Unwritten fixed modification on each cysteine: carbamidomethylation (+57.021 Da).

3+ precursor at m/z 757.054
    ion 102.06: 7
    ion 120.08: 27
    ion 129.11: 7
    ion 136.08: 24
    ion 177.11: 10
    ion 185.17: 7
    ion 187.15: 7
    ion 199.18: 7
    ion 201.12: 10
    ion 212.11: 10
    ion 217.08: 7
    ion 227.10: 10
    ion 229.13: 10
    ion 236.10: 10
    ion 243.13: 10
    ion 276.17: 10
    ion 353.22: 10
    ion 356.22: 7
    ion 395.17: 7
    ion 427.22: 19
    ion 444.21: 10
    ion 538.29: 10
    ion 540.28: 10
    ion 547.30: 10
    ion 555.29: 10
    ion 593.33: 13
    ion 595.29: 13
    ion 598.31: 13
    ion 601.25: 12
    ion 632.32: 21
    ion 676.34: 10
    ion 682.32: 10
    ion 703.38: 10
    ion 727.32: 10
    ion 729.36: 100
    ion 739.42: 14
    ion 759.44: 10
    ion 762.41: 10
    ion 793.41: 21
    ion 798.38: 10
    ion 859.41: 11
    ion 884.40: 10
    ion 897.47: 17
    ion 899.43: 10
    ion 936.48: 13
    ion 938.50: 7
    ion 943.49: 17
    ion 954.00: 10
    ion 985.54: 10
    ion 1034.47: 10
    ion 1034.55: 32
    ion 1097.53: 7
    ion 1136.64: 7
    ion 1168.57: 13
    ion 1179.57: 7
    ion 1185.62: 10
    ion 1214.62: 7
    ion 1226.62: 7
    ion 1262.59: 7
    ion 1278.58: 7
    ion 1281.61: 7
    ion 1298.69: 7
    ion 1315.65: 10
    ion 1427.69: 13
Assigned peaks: 632.32 y5; 729.36 y6; 943.49 y8; 1034.55 b11; 1427.69 b14; 102.06 Imm-E; 136.08 Imm-Y
Call: LGPGGLDPVEVYETLPPEMQK
How sure: probable
Could also be: nothing close
Modified residues: none
Chemical formula: C102H161N23O33S
Theoretical neutral mass: 2268.1348 Da
Share of listed intensity explained: 27%
Cleavages seen: 5 of 20
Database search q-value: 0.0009
Observed mass: 2268.140 Da
Residues whose order the peaks leave open: L1-V11, Y12-E13, P17-K21

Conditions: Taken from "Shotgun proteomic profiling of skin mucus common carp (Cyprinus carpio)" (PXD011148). The sample is from Cyprinus carpio. Experimental condition: material: skin mucus; treatment: Ichthyophthirius multifiliis exposure by cohabitation; time: 9 days post-exposure; group: exposed 9 days. Enzyme used for proteolysis: trypsin. Measurements were performed with TripleTOF 5600 as the instrument.